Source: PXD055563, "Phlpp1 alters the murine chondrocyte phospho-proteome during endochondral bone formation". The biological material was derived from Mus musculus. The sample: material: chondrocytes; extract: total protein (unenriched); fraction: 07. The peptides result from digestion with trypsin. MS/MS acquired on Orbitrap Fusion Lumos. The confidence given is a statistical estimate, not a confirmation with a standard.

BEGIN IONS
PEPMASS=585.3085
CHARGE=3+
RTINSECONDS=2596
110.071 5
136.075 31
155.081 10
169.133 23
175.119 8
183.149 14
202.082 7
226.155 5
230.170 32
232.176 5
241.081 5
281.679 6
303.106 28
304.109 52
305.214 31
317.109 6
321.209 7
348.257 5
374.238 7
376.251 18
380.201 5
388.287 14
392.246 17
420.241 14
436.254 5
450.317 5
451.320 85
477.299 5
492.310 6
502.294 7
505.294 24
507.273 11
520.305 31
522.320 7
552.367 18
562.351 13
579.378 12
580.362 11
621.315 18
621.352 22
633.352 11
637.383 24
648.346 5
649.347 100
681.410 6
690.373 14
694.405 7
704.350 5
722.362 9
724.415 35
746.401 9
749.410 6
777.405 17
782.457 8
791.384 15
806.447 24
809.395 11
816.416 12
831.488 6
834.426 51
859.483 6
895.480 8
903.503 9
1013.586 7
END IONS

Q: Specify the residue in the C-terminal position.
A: It is lysine (K).

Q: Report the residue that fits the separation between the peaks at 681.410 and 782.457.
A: Observed difference: 101.047. Matching residue: threonine (T). Residue mass: 101.048.

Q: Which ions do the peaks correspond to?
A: y1 +K[TMTpro] (451.320); y2 +T (552.367); y3 +E (681.410); y4 +T (782.457); b1 +[TMTpro]-D (420.241); b2 +S (507.273); b3 +N (621.315); b4 +T (722.362); b5 +S (809.395); b4-H2O (704.350); b5-H2O (791.384); a1 (392.246); Imm-Y (136.075); cleaved tag (305.214)

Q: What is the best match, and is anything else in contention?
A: [TMTpro]-DSNTSYTETK[TMTpro] [almost certain, 99%]

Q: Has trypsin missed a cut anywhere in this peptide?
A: No missed cleavages.

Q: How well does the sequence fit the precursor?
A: Using the theoretical m/z of 585.3082, one obtains an error of +0.6 ppm.